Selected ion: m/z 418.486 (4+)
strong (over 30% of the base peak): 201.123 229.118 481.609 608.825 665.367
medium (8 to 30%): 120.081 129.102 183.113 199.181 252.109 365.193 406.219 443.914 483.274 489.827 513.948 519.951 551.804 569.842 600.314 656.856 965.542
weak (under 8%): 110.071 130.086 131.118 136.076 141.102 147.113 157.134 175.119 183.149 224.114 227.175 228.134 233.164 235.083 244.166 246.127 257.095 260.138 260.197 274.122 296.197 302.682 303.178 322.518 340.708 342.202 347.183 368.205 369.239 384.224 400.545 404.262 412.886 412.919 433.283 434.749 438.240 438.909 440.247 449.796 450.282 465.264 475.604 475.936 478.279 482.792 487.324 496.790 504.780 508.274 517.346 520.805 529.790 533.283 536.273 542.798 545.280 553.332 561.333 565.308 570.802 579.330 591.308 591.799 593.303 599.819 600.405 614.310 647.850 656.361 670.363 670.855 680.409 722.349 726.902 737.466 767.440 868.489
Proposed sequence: LDLINHPTSYIRTK (secure)
Mods: none
Molecular formula: C75H123N21O22
Calculated mass: 1669.9152 Da
Bond coverage: 12 of 13
Observed mass: 1669.915 Da
Order taken from the database: R12-T13
Peak labels: y11++ = 665.367, a2 = 201.123, y10++ = 608.825, y12+++ = 481.609, b2 = 229.118, y8 = 965.542, y8++ = 483.274, y13+++ = 519.951, int LI-CO = 199.181, y9++ = 551.804, y11+++ = 443.914, int NH = 252.109, y11-NH3++ = 656.856, y10-NH3++ = 600.314, int INH = 365.193, y10+++ = 406.219, y1-H2O = 129.102, y4 = 517.346, y6 = 767.440, y1 = 147.113, H immonium = 110.071, y9-H2O++ = 542.798, y11-H2O++ = 656.361, int LI = 227.175, y8+++ = 322.518, Y immonium = 136.076, y1-NH3 = 130.086, y3 = 404.262, y5 = 680.409, y10-H2O++ = 599.819, y7 = 868.489, b3 = 342.202, int LINH = 478.279, int IN = 228.134, y6++ = 384.224, y5++ = 340.708, y7++ = 434.749, y9+++ = 368.205, int NH-CO = 224.114

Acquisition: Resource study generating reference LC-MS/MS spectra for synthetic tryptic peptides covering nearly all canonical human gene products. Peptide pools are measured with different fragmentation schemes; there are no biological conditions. Sample conditions: run type: standard. Ions fragmented via HCD. Origin: chemical peptide synthesis.